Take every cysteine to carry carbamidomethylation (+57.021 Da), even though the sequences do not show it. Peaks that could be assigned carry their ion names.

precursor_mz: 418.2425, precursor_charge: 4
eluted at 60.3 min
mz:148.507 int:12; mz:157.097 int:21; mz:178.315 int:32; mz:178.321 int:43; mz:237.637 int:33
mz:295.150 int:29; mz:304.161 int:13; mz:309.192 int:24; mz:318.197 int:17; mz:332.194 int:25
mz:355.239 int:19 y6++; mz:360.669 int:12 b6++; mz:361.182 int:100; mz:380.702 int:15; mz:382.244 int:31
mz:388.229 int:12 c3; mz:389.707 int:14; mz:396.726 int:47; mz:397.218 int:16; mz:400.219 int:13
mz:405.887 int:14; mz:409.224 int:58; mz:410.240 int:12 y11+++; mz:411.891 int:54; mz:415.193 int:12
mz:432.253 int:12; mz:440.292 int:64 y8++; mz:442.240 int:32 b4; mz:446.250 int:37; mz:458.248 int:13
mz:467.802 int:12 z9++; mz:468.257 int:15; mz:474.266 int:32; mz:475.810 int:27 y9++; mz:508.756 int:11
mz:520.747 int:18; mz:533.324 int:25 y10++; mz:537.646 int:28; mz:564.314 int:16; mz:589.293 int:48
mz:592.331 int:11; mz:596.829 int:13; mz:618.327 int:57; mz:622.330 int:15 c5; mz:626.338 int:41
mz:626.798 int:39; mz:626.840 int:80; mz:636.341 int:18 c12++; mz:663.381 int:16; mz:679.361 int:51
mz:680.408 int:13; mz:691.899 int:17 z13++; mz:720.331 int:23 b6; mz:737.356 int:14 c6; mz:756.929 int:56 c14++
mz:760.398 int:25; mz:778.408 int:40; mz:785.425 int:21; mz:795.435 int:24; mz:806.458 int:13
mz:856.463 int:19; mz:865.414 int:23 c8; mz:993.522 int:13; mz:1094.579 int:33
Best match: RDVAYDAGLPVPLKR
Posterior probability: 0.99
Modifications: none | Share of listed intensity explained: 22% | Cleavages seen: 10 of 14 | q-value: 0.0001 | Measured neutral mass: 1668.941 Da | Residues the ladder does not order: R1-D2, P10-P12, L13-K14
Probably co-isolated: ELHALVDLGER (3+), giving 304.161 is y2, 361.182 is y3, 474.266 is y4, 564.314 is b5, 589.293 is y5, 663.381 is b6, 778.408 is b7

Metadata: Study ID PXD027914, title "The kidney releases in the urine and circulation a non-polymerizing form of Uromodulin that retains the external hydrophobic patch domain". The sample: organism: Homo sapiens; method: Orbitrap Fusion Lumos, trypsin digest, EThcD. Proteolysis: trypsin. Dissociation method: EThcD.